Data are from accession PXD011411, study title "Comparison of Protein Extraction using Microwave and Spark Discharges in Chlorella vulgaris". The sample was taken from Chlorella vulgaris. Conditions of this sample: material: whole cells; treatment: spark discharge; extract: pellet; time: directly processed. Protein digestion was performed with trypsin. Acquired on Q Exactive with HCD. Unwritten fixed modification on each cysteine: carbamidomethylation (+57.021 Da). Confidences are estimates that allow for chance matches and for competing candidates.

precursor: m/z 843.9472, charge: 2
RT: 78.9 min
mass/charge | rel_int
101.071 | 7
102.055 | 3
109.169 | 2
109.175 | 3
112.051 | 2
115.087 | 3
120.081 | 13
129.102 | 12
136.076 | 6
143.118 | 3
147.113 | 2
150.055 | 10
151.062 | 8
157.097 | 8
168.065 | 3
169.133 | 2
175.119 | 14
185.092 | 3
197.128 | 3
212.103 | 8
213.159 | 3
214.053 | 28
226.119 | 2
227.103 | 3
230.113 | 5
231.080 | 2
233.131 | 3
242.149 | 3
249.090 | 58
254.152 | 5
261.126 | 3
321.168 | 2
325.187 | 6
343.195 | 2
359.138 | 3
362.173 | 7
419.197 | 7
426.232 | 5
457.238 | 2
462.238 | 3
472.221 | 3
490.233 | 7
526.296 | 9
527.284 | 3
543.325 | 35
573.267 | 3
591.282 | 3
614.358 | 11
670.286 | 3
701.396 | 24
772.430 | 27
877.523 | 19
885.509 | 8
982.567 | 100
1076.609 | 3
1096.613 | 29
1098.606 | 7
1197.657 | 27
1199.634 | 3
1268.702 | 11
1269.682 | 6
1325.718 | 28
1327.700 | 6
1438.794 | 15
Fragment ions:
175.119: y1
543.325: y5
614.358: y6
701.396: y7
772.430: y8
885.509: y9
982.567: y10
1096.613: y11
1197.657: y12
1268.702: y13
1325.718: y14
1438.794: y15
249.090: b2
362.173: b3
419.197: b4
490.233: b5
591.282: b6
526.296: y5-NH3
185.092: b2-CH4SO
231.080: b2-H2O
426.232: b5-CH4SO
472.221: b5-H2O
527.284: b6-CH4SO
573.267: b6-H2O
462.238: a5
212.103: int(NP)
226.119: int(APG)
230.113: int(GAT)
233.131: int(M[Oxidation]I-CO)
242.149: int(IGA)
261.126: int(M[Oxidation]I)
325.187: int(NPL)
343.195: int(IGAT)
Potential peptides: {"TM[Oxidation]IGATNPLASAPGTLR": "very strong"}
Elemental formula: C71H123N21O24S; Monoisotopic mass: 1685.8771 Da; Mass error: +1.7 ppm; Bonds covered: 12 of 16; Protein match: Nucleoside diphosphate kinase (D9Q98_001611, A0A9D4TV38); Precursor neutral mass: 1685.880 Da